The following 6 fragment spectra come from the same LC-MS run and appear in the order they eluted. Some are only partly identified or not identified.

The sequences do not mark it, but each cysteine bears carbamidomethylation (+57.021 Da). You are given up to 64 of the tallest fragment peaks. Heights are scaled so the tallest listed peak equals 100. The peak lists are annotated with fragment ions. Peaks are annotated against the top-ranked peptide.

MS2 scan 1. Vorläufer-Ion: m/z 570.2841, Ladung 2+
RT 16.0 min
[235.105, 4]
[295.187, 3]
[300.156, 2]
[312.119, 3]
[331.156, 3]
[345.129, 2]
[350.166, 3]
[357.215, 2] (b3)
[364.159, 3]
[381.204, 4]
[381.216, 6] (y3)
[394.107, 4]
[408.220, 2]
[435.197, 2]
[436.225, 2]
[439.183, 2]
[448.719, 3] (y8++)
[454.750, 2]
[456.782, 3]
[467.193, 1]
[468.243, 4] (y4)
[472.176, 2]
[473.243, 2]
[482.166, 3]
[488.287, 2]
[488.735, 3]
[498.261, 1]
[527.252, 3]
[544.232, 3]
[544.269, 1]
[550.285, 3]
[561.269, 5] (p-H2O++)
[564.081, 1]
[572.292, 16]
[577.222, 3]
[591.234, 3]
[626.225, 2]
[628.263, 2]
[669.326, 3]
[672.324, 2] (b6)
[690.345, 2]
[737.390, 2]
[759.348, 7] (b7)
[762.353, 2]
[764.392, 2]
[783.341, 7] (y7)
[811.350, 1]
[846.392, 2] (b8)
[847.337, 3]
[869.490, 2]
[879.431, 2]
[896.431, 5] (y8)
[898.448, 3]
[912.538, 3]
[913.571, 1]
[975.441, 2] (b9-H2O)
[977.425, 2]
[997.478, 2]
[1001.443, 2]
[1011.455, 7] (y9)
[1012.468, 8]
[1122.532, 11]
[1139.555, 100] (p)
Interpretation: KDIDAESSFK (99%)

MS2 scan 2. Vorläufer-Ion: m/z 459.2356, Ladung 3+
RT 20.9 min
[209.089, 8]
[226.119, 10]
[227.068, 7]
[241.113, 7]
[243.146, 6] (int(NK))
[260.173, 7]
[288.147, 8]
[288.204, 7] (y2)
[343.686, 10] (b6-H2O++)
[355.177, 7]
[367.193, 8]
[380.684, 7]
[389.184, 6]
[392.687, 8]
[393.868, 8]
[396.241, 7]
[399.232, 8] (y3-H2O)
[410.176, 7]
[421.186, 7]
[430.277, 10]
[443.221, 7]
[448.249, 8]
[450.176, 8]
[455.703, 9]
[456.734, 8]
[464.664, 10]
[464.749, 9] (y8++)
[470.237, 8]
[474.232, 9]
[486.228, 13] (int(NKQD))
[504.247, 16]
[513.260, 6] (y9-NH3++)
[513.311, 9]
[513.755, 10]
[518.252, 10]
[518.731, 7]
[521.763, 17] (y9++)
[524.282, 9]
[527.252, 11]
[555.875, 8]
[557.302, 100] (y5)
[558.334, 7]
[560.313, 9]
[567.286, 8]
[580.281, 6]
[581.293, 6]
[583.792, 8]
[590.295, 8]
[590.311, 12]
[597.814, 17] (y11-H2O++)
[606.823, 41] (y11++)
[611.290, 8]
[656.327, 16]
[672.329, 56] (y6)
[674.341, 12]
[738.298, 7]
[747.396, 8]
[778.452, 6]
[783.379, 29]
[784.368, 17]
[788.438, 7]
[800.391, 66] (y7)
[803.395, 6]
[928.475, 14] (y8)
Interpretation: YGLNKQDGT(-h2o)ELR (50%); else YGLNKQDGTE(-h2o)LR (35%)
Localization is not certain.

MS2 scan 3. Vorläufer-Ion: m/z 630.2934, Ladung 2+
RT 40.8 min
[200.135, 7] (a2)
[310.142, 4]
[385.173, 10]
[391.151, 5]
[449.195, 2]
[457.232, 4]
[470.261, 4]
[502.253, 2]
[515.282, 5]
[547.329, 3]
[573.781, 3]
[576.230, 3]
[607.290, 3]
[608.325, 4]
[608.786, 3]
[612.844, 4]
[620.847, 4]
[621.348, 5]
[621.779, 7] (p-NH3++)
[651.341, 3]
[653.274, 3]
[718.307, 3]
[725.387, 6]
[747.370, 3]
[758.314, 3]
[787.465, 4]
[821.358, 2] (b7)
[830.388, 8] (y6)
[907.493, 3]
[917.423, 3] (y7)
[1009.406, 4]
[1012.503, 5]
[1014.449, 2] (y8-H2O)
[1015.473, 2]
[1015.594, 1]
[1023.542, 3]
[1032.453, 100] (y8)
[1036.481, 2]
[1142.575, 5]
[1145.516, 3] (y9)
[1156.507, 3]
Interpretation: NIN(deam)SIYDYEK (98%)

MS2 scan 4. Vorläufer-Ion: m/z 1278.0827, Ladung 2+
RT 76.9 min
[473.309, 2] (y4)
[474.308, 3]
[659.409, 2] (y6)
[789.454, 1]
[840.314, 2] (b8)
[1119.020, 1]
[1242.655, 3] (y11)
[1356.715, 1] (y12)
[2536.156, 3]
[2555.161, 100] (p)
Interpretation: GFDYGN(deam)NAMDINPEDIESVNVLK (30%); else GFDYGNN(deam)AMDINPEDIESVNVLK (25%)
Localization is not certain.

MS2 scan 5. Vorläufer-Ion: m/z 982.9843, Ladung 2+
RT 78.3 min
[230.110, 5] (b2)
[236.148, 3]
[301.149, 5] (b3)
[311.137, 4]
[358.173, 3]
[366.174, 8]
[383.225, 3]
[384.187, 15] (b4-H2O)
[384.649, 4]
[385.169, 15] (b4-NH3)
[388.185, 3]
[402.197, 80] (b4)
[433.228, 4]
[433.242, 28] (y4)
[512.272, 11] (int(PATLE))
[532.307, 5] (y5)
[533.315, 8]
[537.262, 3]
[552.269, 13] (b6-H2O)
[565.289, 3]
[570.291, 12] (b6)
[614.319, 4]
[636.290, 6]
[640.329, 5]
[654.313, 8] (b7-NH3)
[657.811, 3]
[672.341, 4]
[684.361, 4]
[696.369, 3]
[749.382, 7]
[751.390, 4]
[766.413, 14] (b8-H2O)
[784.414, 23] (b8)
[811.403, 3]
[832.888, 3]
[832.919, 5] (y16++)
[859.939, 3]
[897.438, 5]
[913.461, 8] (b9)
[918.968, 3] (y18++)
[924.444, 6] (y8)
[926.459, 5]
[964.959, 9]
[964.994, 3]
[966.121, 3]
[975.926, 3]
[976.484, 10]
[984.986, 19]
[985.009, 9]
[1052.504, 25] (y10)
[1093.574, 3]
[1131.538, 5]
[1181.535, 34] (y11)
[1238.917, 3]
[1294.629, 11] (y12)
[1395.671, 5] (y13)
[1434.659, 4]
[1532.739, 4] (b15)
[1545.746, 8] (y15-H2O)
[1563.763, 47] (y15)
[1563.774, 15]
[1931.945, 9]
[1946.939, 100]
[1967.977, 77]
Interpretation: QTATPATLEAGNDYVAQSK (99%)

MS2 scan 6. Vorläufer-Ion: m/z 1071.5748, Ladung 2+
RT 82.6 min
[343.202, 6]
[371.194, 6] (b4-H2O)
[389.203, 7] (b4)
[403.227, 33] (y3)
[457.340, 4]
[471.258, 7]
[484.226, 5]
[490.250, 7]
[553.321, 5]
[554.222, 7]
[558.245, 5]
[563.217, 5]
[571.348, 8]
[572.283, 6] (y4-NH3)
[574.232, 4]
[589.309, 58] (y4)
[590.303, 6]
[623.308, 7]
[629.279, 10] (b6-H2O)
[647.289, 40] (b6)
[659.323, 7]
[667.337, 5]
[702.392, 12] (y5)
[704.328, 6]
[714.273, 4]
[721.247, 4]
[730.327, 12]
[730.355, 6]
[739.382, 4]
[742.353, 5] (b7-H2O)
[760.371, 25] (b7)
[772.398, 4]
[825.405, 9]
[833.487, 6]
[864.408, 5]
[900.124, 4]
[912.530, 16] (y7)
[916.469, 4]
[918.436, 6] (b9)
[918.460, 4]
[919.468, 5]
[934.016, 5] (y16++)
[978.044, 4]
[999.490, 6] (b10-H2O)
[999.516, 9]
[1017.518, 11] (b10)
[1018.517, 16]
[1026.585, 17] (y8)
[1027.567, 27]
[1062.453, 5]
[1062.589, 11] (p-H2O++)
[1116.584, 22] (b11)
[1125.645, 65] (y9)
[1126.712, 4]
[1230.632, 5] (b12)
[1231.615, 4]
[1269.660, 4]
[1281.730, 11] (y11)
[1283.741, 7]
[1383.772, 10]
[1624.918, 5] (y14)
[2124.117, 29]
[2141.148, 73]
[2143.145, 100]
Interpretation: TSSLEQ(deam)LTGVVNPLIWEVR (99%)

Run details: Sample origin: Flavobacterium johnsoniae. Experimental condition: medium: CYE medium. The peptides result from digestion with trypsin. MS used: timsTOF Pro.